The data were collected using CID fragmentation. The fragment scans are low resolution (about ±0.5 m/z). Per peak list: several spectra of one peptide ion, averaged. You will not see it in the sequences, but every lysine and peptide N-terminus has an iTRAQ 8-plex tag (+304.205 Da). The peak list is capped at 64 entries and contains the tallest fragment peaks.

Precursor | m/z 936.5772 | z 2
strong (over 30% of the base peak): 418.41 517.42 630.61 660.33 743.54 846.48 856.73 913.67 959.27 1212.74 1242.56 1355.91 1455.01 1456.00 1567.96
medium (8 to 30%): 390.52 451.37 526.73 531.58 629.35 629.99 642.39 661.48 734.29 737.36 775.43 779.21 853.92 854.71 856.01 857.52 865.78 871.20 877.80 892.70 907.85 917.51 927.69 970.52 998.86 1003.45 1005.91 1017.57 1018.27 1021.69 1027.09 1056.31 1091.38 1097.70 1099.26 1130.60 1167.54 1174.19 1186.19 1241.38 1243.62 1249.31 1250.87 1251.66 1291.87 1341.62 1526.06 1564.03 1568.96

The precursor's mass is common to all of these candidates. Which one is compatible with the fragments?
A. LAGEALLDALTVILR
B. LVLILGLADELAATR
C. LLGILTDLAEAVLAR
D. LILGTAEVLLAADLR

Candidate B: LVLILGLADELAATR. Ion matches (b and y): 2 for A, 19 for B, 5 for C and 4 for D.

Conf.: 99%
Peak annotations: {"y14 or b11": 1455.01, "b4": 743.54, "b1 or y4": 418.41, "b5": 856.73, "y6": 660.33, "y13": 1355.91, "y8": 846.48, "b2": 517.42, "b3": 630.61, "y9": 959.27, "b6": 913.67, "y12": 1242.56, "b9": 1212.74, "b8": 1097.70, "y7": 775.43, "y5": 531.58, "y12 iso1": 1243.62, "b12": 1526.06, "y6-H2O": 642.39, "precursor-H2O++": 927.69, "y6 iso1": 661.48, "a1": 390.52}